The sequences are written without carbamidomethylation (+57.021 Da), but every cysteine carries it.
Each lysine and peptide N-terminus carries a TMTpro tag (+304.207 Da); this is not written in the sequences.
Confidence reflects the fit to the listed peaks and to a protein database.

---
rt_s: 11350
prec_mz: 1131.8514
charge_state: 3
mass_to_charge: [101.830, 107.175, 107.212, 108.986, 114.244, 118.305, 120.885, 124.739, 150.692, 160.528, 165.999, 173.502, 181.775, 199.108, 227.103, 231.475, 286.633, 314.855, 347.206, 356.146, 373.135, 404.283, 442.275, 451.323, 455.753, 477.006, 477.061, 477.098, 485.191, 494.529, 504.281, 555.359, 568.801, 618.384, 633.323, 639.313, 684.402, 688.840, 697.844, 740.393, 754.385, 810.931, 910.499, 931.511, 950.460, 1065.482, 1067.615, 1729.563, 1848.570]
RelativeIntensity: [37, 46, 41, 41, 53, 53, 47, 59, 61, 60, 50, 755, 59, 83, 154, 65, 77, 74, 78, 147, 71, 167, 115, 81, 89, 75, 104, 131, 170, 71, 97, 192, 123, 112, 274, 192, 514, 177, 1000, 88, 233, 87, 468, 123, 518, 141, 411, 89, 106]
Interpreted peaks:
347.206 y3
639.313 y5
950.460 y8
1065.482 y9
442.275 b1
555.359 b2
684.402 b3
910.499 b5
455.753 b5 2+
504.281 b6 2+
568.801 b7 2+
633.323 b8 2+
697.844 b9 2+
754.385 b10 2+
810.931 b11 2+
688.840 b9-H2O 2+
199.108 EP-CO internal
227.103 EP internal
356.146 EPE internal
485.191 EPEE internal
ID: HLEPEPEEEIIAEDYDDDPVDYEATR
Conf.: 0.99
Mods: only the fixed ones
Chemical formula: C141[13C]7H218N32[15N]2O57
Monoisotopic mass: 3392.5381 Da
Error: -1.7 ppm
Bonds covered: 14 of 25
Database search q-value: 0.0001
Source protein: Polyglutamine-binding protein 1 (Pqbp1, Q91VJ5)
Precursor neutral mass: 3392.532 Da

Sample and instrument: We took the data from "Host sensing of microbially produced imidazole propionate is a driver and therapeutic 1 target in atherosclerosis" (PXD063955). Taxon: Mus musculus. The protein sample was treated with trypsin for digestion. Data were collected with HCD fragmentation on Orbitrap Fusion.